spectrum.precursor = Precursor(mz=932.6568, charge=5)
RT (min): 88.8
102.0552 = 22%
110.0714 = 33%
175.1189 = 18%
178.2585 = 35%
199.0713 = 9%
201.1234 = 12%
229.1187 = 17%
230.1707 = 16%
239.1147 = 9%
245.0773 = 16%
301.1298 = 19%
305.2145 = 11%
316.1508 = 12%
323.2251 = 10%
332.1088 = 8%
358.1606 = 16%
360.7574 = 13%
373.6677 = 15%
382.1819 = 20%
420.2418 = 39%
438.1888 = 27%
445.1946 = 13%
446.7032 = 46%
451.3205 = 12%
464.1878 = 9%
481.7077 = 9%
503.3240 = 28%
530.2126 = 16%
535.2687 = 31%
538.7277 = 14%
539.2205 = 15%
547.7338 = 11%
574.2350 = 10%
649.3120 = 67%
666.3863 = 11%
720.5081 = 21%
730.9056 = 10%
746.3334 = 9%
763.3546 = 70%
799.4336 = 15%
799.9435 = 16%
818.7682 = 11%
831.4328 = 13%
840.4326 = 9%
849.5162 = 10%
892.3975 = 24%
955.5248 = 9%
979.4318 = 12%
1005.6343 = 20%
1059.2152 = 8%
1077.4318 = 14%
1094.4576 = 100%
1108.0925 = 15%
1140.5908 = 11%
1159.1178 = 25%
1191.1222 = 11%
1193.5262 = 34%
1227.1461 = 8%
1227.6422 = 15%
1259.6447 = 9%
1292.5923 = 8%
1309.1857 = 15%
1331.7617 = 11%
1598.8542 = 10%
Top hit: (+304.21)-DDNNESDVVESLDEIYHTGTFAQ(+0.98)IHEM(+15.99)QDLGDK(+304.21)LR (prob. 0.45); or (+304.21)-DDNNESDVVESLDEIYHTGTFAQIHEM(+15.99)QDLGDK(+304.21)LR as its M+1 isotope (prob. 0.35)
Either deamidation, or the instrument picked a heavier isotope.
Annotated peaks for the first candidate: y1 = 175.1189; y3 = 720.5081; y3(2+) = 360.7574; y6 = 1005.6343; y6(2+) = 503.3240; y11(2+) = 831.4328; y17(2+) = 1140.5908; y18(2+) = 1191.1222; y19(2+) = 1259.6447; b1 = 420.2418; b2 = 535.2687; b3 = 649.3120; b4 = 763.3546; b5 = 892.3975; b6 = 979.4318; b7 = 1094.4576; b8 = 1193.5262; b9 = 1292.5923; y9-64 = 1331.7617; y11-64(2+) = 799.4336; y18-64(2+) = 1159.1178; y19-64(2+) = 1227.6422; b4-17 = 746.3334; b7-17 = 1077.4318; internal SL = 201.1234; internal VE = 229.1187; internal HT = 239.1147; internal DE = 245.0773; internal YH = 301.1298; internal VES = 316.1508; internal ESD = 332.1088; internal LDE = 358.1606; internal ESLD = 445.1946; imm E = 102.0552; imm H = 110.0714; cleaved tag = 305.2145

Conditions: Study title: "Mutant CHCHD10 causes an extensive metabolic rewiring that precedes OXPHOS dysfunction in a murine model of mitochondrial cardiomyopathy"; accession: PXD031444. The specimen is from Mus musculus. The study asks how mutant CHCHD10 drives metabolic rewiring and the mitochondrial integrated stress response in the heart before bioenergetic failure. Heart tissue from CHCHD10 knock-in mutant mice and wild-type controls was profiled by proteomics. The sample: material: heart. Peptides were generated by digestion with trypsin. Mass spectrometer: Orbitrap Fusion Lumos. Fragmentation method: HCD.